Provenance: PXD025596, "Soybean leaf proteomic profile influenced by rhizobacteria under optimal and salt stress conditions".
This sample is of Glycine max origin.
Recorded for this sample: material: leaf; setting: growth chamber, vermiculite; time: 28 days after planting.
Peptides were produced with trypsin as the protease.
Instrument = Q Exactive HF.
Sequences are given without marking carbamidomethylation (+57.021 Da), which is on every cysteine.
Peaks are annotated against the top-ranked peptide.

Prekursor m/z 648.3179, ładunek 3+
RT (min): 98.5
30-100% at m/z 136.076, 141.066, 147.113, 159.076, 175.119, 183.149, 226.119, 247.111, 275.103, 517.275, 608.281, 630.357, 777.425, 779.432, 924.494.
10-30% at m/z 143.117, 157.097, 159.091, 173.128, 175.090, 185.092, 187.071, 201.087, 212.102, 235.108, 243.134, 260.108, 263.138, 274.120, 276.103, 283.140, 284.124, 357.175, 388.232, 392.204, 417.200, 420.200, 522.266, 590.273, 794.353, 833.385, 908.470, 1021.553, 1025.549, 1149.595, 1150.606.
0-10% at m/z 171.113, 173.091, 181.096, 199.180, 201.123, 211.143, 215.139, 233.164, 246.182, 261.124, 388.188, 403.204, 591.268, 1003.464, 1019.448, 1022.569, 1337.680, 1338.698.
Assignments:
y1 +R	175.119
y3 +NV	388.232
y4 +E	517.275
y5 +L	630.357
y6 +F	777.425
y7 +F	924.494
y9 +PQ	1149.595
y11 +ST	1337.680
b2 +GE	187.071
b3 +P	284.124
b8	794.353
b10 +PQ	1019.448
a2	159.076
int. PNA	283.140
int. LEN	357.175
int. PNAH	420.200
int. PNAHST	608.281
y9 13C	1150.606
Candidate sequences: {"GEPNAHSTPQFFLENVR": "99%"}
Modified residues: none
Formula: C86H127N25O27
Calculated monoisotopic mass: 1941.9333 Da
Backbone bonds with an ion: 10 of 16
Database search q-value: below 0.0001
From protein: Dipeptidylpeptidase IV N-terminal domain-containing protein (LOC100791865, I1KAD3)
Species: Glycine max
Precursor neutral mass: 1941.932 Da